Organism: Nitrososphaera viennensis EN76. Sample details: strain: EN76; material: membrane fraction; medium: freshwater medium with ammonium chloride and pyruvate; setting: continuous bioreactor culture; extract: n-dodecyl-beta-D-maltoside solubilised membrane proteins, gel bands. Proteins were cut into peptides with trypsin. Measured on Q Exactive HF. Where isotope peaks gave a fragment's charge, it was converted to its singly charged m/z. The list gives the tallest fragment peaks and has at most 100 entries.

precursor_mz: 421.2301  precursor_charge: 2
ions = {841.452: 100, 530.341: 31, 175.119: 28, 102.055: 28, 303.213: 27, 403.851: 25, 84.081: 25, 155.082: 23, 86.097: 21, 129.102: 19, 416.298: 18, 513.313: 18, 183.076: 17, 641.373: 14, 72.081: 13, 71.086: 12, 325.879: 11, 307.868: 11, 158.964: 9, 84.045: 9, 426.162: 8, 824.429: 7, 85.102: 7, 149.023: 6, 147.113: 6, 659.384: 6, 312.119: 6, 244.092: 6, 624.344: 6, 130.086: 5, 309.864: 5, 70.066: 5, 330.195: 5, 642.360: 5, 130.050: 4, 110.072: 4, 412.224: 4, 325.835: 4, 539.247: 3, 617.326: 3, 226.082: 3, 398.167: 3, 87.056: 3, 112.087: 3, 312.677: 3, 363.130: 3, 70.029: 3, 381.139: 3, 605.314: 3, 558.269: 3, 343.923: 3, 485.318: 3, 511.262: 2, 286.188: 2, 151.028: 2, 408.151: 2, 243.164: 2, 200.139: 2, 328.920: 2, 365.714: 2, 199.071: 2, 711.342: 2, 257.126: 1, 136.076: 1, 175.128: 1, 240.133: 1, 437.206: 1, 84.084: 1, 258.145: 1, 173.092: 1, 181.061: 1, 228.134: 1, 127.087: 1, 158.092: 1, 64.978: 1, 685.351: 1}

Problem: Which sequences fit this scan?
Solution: (-17.03)-QAENLKR 99%

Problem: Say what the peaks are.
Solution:
* 175.119 = y(1)
* 303.213 = y(2)
* 416.298 = y(3)
* 530.341 = y(4)
* 659.384 = y(5)
* 330.195 = y(5)²⁺
* 365.714 = y(6)²⁺
* 183.076 = b(2)
* 312.119 = b(3)
* 426.162 = b(4)
* 539.247 = b(5)
* 158.092 = y(1)-NH3
* 286.188 = y(2)-NH3
* 513.313 = y(4)-NH3
* 641.373 = y(5)-H2O
* 642.360 = y(5)-NH3
* 408.151 = b(4)-H2O
* 84.045 = a(1)
* 155.082 = a(2)
* 398.167 = a(4)
* 412.224 = precursor-H2O²⁺
* 841.452 = precursor
* 84.081 = Imm-K-NH3
* 86.097 = Imm-L/I
* 87.056 = Imm-N
* 102.055 = Imm-E
* 112.087 = Imm-R-NH3

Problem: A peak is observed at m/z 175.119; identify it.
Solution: Ion y(1) is the peak at m/z 175.119: the last residue (R), charge 1+.

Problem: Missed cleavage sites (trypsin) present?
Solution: The number of missed sites is 1: after K6.

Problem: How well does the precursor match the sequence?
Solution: m/z calculated: 421.2300. Resulting error: +0.3 ppm.

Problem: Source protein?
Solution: A-type ATP synthase subunit E (atpE, A0A060HIZ5), residues 58 to 64.